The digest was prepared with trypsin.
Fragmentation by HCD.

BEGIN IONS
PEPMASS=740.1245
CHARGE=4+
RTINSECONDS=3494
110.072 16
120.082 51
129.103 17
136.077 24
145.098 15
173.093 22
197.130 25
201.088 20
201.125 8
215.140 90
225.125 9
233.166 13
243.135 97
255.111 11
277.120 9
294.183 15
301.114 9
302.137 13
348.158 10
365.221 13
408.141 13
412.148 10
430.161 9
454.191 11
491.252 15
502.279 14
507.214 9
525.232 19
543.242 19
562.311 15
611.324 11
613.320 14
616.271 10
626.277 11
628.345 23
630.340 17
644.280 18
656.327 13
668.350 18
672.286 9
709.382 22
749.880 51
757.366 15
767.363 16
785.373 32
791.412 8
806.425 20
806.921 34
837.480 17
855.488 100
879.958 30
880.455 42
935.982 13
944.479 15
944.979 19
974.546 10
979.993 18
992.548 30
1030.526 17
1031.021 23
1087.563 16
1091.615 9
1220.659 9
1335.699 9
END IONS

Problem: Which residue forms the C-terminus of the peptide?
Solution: Lysine [K].

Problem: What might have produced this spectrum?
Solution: {"IEIGDGAELTAEFLYDEVHPKQHAFK": 0.99}

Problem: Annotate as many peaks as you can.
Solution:
855.488: y7
243.135: b2
215.140: a2
120.082: immonium F
749.880: y12(2+)
880.455: b9-H2O
806.921: y13(2+) iso1
785.373: b8
992.548: y8
879.958: y14(2+)
136.077: immonium Y
1031.021: y17(2+) iso1
709.382: int(PKQHAF)
173.093: int(TA)
806.425: y13(2+)
201.088: int(AE)
944.979: y15(2+) iso1
979.993: y16(2+)
668.350: y11(2+)
129.103: y1-H2O
1030.526: y17(2+)
630.340: y5
767.363: b8-H2O
110.072: immonium H
294.183: y2
562.311: int(PKQHA)
944.479: y15(2+)
145.098: int(TA-CO)
613.320: y5-NH3
502.279: y4
408.141: int(YDE)
302.137: int(TAE)
656.327: b7
365.221: y3
348.158: int(AEF)
225.125: b2-H2O
1335.699: y11
301.114: int(GDGA)
1220.659: y10
1091.615: y9
277.120: int(EF)
507.214: int(YDEV)